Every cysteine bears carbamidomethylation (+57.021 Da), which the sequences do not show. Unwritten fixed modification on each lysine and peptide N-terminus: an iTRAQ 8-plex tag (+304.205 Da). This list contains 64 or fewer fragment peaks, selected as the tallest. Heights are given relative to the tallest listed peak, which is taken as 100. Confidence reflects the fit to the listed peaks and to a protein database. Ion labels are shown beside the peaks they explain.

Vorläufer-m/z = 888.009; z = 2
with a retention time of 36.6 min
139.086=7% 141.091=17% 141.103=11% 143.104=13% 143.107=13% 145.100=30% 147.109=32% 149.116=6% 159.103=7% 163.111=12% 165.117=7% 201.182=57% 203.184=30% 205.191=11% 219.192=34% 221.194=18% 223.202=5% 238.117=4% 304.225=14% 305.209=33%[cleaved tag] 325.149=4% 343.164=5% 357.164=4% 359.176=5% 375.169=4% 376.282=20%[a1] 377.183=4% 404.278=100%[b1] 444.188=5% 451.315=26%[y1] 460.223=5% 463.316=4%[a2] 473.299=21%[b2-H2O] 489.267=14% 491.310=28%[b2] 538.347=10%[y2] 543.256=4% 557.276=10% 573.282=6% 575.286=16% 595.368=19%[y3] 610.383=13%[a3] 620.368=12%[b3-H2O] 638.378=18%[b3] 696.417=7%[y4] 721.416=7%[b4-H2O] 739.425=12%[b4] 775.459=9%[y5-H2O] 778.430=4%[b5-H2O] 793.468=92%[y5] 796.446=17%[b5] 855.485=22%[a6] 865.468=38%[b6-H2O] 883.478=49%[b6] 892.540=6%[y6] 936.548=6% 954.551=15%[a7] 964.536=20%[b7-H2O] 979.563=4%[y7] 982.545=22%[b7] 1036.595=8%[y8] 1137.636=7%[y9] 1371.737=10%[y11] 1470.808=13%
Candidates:
* VSFTGSVPTGSK | near certain
PTMs: only the fixed ones
Monoisotopic mass: 1774.0086 Da
Bonds covered: 11 of 11
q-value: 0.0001
Protein match: 4-trimethylaminobutyraldehyde dehydrogenase (ALDH9A1, A0A8C2QRR7)
Location: 254-265
Protein's organism: Capra hircus

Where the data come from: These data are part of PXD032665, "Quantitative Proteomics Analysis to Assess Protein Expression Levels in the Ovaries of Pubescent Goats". Sample origin: Capra hircus. Conditions of this sample: strain: Anhui white goat; material: ovary; itraq mix: prepubertal and pubertal ovaries. The digestion used trypsin. Mass spectrometer used: Q Exactive HF.